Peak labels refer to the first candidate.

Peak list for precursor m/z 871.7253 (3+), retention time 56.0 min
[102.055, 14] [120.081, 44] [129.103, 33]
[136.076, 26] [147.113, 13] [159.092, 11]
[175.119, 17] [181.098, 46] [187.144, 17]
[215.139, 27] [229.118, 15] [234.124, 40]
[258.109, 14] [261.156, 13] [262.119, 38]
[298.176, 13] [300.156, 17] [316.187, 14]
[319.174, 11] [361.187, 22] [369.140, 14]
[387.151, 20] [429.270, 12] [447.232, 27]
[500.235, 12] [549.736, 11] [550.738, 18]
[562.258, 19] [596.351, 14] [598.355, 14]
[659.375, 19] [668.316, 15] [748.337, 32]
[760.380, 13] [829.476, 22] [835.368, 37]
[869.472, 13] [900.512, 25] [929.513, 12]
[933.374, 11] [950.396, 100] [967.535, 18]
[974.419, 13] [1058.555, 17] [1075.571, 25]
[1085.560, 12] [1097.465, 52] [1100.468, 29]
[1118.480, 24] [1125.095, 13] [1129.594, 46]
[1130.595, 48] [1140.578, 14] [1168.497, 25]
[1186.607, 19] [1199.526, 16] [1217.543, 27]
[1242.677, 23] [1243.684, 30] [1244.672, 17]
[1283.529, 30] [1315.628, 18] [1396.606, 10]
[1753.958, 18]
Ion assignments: 102.055 (Imm-E) | 120.081 (Imm-F) | 159.092 (Imm-W) | 175.119 (y(1)) | 300.156 (int LDA) | 319.174 (y(3)) | 369.140 (int EQE-18) | 387.151 (int EQE) | 447.232 (y(4)) | 550.738 (b(10)-18^2+) | 562.258 (y(5)) | 748.337 (y(6)) | 835.368 (y(7)) | 933.374 (y(8)-17) | 950.396 (y(8)) | 974.419 (b(8)) | 1097.465 (y(9)) | 1100.468 (b(10)-18) | 1118.480 (b(10)) | 1168.497 (y(10)) | 1199.526 (b(11)-18) | 1217.543 (b(11)) | 1283.529 (y(11)) | 1396.606 (y(12))
Suggested sequence: KMAQEQEEGSVLDAFN[Deamidated]SWDQSGR - confident
Formula: C109H165N31O42S; Intensity explained: 43%; From protein: Calmodulin-like protein 12 (LOC116305655, A0A6P8IVY0); Location: 78-100; Measured neutral mass: 2612.154 Da; Order taken from the database: K1-E8, G9-S10, S21-G22

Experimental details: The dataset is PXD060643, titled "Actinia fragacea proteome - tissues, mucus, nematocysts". The material is from Actinia fragacea. The peptides result from digestion with trypsin. Spectra were acquired by HCD fragmentation; the instrument was Q Exactive HF.